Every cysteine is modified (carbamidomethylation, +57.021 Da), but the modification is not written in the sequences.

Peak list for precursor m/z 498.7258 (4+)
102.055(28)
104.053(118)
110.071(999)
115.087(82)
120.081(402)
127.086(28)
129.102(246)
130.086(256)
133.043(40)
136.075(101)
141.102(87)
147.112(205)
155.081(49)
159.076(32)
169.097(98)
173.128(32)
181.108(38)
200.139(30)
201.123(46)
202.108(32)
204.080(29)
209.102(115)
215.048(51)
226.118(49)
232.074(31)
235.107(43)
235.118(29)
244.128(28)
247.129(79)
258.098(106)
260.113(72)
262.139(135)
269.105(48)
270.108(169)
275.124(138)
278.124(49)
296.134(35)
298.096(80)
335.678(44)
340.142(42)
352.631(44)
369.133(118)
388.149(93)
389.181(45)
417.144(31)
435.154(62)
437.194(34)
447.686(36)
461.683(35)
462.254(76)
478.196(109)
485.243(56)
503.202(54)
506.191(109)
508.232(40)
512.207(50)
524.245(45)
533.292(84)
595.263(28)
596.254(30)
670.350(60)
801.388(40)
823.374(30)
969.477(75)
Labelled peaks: y1 +K (147.112); y2 +D (262.139); y4 +SL (462.254); y5 +A (533.292); y6 +H (670.350); y6^2 (335.678); y7 +M (801.388); y9 +PA (969.477); y9^2 (485.243); b2 +AC (232.074); b3 +H (369.133); b4 +H (506.191); b7^2 +PGD (388.149); b8^2 +F (461.683); b9^2 +T (512.207); b11^2 +PA (596.254); y1-H2O (129.102); y1-NH3 (130.086); y2-H2O (244.128); b9-H2O^2 (503.202); a2 (204.080); a4 (478.196); internal PG-CO (127.086); internal PA-CO (141.102); internal PG (155.081); internal AS (159.076); internal PA (169.097); internal SL-CO (173.128); internal HA-CO (181.108); internal SL (201.123); internal HA (209.102); internal HP (235.118); internal HH-CO (247.129); internal MH (269.105); internal PGD (270.108); internal HH (275.124); internal HAS-H2O (278.124); internal HAS (296.134); internal CH (298.096); internal AMH (340.142); internal CHH (435.154); internal PAMH (437.194); internal PAMHA (508.232); internal PAMHAS (595.263); immonium M (104.053); immonium H (110.071); immonium F (120.081); immonium C(cam) (133.043)
Putative peptide: ACHHPGDFTPAMHASLDK
Confidence in the match: almost certain
PTMs: only the fixed ones
Calculated mass: 1990.8778 Da
Precursor error: -1.9 ppm
Intensity explained: 86%
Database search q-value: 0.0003
Order not fixed by the main ion series: A1-C2, P5-D7, P10-A11, S15-L16

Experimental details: Source organism: Rattus norvegicus. The study defines the protein composition of scent marks deposited by female rats and compares it with voided urine and clitoral gland extracts to identify the tissue origin of scent proteins. Samples come from Brown Norway and Wistar Han laboratory females and from wild-caught females, and were analysed by label-free quantitative proteomics. Experimental condition: method: nanoLC-MS/MS, data-dependent acquisition, label-free. The digest was prepared with trypsin.